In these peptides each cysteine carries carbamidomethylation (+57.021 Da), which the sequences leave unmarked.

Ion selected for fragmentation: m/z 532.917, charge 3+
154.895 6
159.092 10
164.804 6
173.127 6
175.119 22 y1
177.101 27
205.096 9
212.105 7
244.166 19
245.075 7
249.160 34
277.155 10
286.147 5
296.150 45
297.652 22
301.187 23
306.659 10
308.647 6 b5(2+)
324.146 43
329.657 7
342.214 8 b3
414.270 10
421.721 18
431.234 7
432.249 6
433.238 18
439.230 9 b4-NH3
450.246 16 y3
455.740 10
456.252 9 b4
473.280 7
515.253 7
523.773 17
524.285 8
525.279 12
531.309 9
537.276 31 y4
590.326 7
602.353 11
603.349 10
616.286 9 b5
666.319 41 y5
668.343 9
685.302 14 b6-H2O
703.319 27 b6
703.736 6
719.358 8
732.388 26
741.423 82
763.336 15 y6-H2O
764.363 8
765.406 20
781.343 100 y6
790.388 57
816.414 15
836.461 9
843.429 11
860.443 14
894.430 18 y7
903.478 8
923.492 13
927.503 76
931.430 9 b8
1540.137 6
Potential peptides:
1. KNVNCSIDESFQR, secure
Formula: C65H105N21O24S
Share of listed intensity explained: 29%
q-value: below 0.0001
Neutral mass: 1595.729 Da
Order taken from the database: K1-V3, F11-Q12
Further peaks fit a co-eluting peptide: HWGGNVLGPK (2+, m/z 532.78): y2 244.166 | y3 301.187 | b2 324.146 | y4 414.270 | y8 741.423 | y9 927.503

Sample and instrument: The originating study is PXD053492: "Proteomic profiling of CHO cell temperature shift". Origin (species): Cricetulus griseus. Experimental condition: strain: CHO-K1 (monoclonal antibody producing); material: cells; medium: SFM-II; treatment: 37 °C (no shift). Proteolysis: trypsin. Spectra were recorded on Orbitrap Eclipse using HCD fragmentation.